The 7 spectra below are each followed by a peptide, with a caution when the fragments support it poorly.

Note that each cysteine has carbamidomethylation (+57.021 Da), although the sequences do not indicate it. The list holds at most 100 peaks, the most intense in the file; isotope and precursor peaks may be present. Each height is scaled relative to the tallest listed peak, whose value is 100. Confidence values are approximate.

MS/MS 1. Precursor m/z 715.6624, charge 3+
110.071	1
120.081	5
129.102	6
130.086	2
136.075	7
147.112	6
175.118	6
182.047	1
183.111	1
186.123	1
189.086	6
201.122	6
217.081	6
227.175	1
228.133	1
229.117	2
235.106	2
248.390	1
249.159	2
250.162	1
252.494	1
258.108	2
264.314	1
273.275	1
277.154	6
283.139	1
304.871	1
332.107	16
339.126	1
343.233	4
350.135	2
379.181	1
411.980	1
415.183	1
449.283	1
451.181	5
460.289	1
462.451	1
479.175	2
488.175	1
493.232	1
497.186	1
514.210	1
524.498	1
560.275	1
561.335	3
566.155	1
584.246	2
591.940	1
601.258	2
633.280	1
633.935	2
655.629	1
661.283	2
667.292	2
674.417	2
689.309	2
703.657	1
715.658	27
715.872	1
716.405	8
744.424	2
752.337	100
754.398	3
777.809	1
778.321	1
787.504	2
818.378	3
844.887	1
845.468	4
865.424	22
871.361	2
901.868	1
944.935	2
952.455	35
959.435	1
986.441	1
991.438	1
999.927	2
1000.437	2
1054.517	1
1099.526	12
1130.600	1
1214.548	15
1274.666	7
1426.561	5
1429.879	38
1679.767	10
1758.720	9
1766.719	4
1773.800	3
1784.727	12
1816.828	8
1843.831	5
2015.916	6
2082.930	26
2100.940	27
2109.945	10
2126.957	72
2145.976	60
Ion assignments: 147.112 y1 +K; 343.233 y3 +PV; 493.232 y8^2+; 1679.767 y14; 1816.828 y15 +H; 2015.916 y18 +GAA; 258.108 b3 +EGA; 1426.561 b13; 777.809 b14^2+ +Q; 901.868 b16^2+ +FT; 999.927 b18^2+ +PV; 129.102 y1-18; 130.086 y1-17; 1784.727 b16-18; 715.658 precursor^3+; 110.071 imm(H); 120.081 imm(F); 136.075 imm(Y); 1000.437 b18^2+ isotope
Likeliest peptide: EGAAHAFAQYNLDQFTPVK, carrying a calcium ion in place of two protons (+37.947 Da) at an undetermined site
Probability correct: 40%
Precursor neutral mass: 2143.965 Da

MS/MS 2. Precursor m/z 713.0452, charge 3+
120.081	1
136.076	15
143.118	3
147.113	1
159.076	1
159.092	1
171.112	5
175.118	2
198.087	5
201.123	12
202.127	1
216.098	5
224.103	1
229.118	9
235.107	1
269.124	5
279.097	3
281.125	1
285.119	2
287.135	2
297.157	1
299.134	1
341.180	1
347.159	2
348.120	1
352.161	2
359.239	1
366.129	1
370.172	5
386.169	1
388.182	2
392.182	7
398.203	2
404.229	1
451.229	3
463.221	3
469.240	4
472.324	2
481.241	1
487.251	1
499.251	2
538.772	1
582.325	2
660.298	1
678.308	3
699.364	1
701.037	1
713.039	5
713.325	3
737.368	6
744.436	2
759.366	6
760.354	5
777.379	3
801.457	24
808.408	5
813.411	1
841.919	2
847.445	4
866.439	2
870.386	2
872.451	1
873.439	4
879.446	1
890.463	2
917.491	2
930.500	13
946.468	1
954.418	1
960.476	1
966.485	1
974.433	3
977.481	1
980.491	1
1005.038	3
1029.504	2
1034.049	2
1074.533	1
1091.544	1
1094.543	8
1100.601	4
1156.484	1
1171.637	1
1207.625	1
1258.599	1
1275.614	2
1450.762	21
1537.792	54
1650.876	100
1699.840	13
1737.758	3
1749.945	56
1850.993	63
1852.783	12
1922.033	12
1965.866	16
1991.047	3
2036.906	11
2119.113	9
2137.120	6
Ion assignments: -
Likeliest peptide: not identified
Precursor neutral mass: 2136.114 Da

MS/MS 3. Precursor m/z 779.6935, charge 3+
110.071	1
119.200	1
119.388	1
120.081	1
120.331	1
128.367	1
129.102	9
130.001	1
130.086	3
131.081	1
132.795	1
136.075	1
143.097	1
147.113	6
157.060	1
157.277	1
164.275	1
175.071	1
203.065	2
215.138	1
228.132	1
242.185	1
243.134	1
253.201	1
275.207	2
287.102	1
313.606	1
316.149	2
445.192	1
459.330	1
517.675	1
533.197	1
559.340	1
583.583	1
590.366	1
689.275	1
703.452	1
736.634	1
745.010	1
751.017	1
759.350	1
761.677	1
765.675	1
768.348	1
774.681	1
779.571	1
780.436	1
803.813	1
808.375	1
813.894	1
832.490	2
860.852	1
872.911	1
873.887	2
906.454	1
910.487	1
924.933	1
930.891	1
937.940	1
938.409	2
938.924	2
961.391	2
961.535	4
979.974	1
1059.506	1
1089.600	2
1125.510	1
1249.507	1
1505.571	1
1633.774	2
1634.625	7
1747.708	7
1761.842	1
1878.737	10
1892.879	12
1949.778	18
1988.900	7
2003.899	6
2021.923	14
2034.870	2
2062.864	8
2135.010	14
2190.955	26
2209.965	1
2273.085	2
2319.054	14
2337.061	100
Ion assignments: 147.113 y1 +K; 275.207 y2 +K; 459.330 y4 +AL; 590.366 y5 +M; 703.452 y6 +L; 832.490 y7 +E; 961.535 y8 +E; 1089.600 y9 +Q; 1633.774 y13; 1761.842 y14 +Q; 1892.879 y15 +M; 2021.923 y16 +E; 2135.010 y17 +L; 1125.510 y18^2+ +D; 203.065 b2 +SD; 316.149 b3 +L; 445.192 b4 +E; 1505.571 b12; 1634.625 b13 +E; 1747.708 b14 +L; 1878.737 b15 +M; 1949.778 b16 +A; 2062.864 b17 +L; 2190.955 b18 +K; 129.102 y1-18; 130.086 y1-17; 872.911 y14-17^2+; 937.940 y15-18^2+; 2003.899 y16-18; 1059.506 y17-17^2+; 175.071 a2; 2034.870 a17; 2337.061 precursor; 215.138 internal TL; 242.185 internal LK; 243.134 internal LE; 136.075 imm(Y)
Likeliest peptide: SDLEMQYETLQEELMALKK + a calcium ion in place of two protons (+37.947 Da) (site open)
Probability correct: 90%
Precursor neutral mass: 2336.059 Da

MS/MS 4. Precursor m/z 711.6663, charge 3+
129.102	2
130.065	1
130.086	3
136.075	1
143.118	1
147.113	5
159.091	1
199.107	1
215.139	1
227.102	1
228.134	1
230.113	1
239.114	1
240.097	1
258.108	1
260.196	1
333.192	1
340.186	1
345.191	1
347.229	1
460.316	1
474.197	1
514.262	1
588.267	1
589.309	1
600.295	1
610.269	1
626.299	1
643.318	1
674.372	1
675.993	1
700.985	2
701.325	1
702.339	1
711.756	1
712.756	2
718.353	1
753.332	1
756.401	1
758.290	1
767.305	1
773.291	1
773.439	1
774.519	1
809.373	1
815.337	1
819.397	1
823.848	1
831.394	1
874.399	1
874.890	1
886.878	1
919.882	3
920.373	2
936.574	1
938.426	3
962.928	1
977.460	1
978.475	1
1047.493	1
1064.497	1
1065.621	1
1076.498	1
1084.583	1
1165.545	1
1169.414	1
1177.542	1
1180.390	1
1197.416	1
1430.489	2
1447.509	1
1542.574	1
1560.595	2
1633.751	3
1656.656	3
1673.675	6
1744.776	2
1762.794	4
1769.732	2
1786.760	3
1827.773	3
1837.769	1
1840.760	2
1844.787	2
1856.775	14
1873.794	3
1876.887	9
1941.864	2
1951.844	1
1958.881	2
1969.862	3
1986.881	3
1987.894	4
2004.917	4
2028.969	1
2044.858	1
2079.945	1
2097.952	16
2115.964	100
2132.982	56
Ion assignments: 147.113 y1 +K; 260.196 y2 +I; 347.229 y3 +S; 460.316 y4 +L; 936.574 y8; 1065.621 y9 +E; 1762.794 y14; 588.267 y14^3+; 2004.917 y16 +EI; 258.108 b2 +QE; 1197.416 b9; 1447.509 b11 +YS; 1560.595 b12 +L; 1673.675 b13 +L; 1786.760 b14 +L; 1873.794 b15 +S; 1986.881 b16 +I; 129.102 y1-18; 130.086 y1-17; 1744.776 y14-18; 1987.894 y16-17; 240.097 b2-18; 1180.390 b9-17; 1430.489 b11-17; 1542.574 b12-18; 1656.656 b13-17; 1769.732 b14-17; 1856.775 b15-17; 1969.862 b16-17; 230.113 a2; 1169.414 a9; 1958.881 a16; 2132.982 precursor; 136.075 imm(Y)
Likeliest peptide: QEIECQNQEYSLLLSIK and a calcium ion in place of two protons (+37.947 Da), position not fixed by the fragments
Probability correct: 90%
Precursor neutral mass: 2131.977 Da

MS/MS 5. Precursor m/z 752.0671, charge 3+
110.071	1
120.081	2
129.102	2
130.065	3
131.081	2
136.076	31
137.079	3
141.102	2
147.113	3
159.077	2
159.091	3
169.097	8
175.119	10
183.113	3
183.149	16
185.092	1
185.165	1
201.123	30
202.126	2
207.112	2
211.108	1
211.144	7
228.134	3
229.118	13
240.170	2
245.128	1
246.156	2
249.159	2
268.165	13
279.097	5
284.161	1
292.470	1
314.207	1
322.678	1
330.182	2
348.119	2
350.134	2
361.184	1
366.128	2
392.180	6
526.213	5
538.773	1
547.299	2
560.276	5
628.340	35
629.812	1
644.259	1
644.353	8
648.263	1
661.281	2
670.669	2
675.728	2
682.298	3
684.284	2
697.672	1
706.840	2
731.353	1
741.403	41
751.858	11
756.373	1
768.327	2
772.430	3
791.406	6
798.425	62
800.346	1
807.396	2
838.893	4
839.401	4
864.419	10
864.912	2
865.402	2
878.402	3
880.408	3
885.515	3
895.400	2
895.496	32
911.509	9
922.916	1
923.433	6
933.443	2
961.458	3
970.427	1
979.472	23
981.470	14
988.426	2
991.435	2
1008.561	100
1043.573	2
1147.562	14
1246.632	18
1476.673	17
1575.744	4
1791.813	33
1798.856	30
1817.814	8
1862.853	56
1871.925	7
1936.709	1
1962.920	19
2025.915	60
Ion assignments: 175.119 y1 +R; 547.299 y5; 644.353 y6 +P; 322.678 y6^2+; 741.403 y7 +P; 798.425 y8 +G; 911.509 y9 +I; 1008.561 y10 +P; 159.077 b2 +AS; 684.284 b7; 880.408 b9 +PV; 979.472 b10 +V; 1147.562 b12 +PA; 1246.632 b13 +V; 961.458 b10-18; 131.081 a2; 228.134 a3; 268.165 internal VPA; 526.213 internal PS(+27.99)PTD; 120.081 imm(F)
Likeliest peptide: ASPS(+27.99)PTDPVVPAVPIGPPPAGFR
Probability correct: 50%
Other candidates: ASPSPT(+27.99)DPVVPAVPIGPPPAGFR, 30%; AS(+27.99)PSPTDPVVPAVPIGPPPAGFR, 5%
Too few site-determining ions to place the modification firmly.
Precursor neutral mass: 2253.179 Da

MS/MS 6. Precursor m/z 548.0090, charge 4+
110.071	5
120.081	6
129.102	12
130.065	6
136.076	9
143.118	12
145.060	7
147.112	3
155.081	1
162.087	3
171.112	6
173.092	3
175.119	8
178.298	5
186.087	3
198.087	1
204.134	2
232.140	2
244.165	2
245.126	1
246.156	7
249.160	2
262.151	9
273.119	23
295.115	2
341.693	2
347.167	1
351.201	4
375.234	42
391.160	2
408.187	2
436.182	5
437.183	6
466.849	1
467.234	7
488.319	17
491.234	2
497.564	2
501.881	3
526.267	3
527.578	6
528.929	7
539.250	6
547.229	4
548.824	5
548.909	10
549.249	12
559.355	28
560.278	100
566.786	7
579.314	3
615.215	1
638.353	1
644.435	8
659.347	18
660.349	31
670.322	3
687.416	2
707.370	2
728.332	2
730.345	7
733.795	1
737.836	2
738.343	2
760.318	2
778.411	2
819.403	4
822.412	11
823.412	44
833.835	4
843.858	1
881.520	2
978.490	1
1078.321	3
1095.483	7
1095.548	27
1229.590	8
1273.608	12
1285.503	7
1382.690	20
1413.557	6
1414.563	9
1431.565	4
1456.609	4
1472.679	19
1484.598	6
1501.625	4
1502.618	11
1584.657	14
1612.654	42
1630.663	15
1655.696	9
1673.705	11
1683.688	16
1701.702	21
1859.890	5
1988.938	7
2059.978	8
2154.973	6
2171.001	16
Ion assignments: 175.119 y1 +R; 262.151 y2 +S; 375.234 y3 +L; 488.319 y4 +I; 559.355 y5 +A; 687.416 y6 +Q; 1273.608 y11; 1859.890 y16; 1988.938 y17 +E; 2059.978 y18 +A; 1431.565 b12; 1502.618 b13 +A; 1630.663 b14 +Q; 1701.702 b15 +A; 245.126 y2-17; 1285.503 b11-18; 1413.557 b12-18; 1484.598 b13-18; 1612.654 b14-18; 1683.688 b15-18; 173.092 a2; 1673.705 a15; 730.345 precursor^3+; 110.071 imm(H); 1414.563 b12-18 isotope
Likeliest peptide: EAEKLESEHPDQAQAILSR with a calcium ion in place of two protons (+37.947 Da); the site is not settled
Probability correct: 90%
Precursor neutral mass: 2188.007 Da

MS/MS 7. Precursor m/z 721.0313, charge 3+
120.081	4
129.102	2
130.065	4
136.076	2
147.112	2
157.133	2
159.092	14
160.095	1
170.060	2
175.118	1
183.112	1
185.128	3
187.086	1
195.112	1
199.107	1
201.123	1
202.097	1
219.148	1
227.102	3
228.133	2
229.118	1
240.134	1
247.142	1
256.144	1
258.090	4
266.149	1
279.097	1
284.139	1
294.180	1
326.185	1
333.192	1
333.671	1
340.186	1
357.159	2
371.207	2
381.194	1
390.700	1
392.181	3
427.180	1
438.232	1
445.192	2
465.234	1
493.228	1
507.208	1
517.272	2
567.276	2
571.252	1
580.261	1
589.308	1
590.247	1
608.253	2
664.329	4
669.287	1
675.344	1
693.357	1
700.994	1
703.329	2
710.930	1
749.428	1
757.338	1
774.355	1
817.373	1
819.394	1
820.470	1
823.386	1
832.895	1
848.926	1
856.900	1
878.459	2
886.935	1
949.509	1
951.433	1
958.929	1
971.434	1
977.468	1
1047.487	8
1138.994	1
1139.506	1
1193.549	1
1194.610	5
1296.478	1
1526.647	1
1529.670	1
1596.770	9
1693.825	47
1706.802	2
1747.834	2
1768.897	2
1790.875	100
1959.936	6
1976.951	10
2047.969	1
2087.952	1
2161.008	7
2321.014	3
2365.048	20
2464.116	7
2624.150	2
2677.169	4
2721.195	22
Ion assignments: 147.112 y1 +K; 1596.770 y16; 1790.875 y18 +PP; 1976.951 y19 +W; 185.128 b2 +IA; 371.207 b3 +W; 1693.825 b17; 129.102 y1-18; 580.261 y5-17; 886.935 y18-18^2+; 1959.936 y19-17; 157.133 a2; 195.112 internal PP; 199.107 internal PT; 256.144 internal WP-28; 284.139 internal WP; 159.092 imm(W); 160.095 imm(W) isotope
Likeliest peptide: IAWPPPTELGSSGSALEEGIK, carrying a sodium ion in place of a proton (+21.982 Da) at an undetermined site
Probability correct: 40%
Precursor neutral mass: 2160.072 Da

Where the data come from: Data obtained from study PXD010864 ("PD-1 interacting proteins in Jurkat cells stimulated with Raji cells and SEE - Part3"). Sample: Homo sapiens. The digest was prepared with trypsin. Acquired on Orbitrap Fusion Lumos. Fragments with a clear isotope pattern were recalculated as singly charged ions.